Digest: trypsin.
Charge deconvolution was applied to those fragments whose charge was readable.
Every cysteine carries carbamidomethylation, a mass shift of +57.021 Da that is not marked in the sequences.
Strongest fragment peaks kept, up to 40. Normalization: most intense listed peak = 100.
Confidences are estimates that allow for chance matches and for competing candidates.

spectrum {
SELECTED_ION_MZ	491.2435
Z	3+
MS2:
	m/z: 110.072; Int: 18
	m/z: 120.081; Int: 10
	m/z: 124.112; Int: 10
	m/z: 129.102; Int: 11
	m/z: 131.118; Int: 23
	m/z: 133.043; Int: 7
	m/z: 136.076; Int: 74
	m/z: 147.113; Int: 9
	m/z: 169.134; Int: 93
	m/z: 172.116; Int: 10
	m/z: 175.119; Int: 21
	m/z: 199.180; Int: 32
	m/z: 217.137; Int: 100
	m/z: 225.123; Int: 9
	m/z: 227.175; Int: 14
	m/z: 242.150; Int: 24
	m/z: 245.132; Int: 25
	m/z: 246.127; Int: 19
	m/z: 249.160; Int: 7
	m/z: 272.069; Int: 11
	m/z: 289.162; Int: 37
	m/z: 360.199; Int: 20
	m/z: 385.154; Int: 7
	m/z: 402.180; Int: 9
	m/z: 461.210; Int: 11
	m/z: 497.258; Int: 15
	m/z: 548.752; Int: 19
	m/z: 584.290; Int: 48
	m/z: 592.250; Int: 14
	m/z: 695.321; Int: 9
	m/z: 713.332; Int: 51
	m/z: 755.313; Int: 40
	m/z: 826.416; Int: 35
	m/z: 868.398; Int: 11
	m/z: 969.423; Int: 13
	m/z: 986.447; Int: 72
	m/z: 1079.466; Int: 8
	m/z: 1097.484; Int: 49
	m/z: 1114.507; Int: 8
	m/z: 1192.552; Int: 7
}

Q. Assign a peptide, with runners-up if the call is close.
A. IMLQCIESHANR
Assignment confidence: firm
Lower-ranked matches: none close

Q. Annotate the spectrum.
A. 217.14 a2, 986.45 y8, 713.33 y6, 1097.48 y9-NH3, 584.29 y5, 289.16 y2, 826.42 y7, 245.13 b2, 242.15 int. LQ, 175.12 y1, 360.20 y3, 548.75 y9-H2O^2+, 110.07 immonium H, 497.26 y4, 969.42 y8-NH3, 695.32 y6-H2O, 402.18 int. LQC, 1114.51 y9, 133.04 immonium C(cam)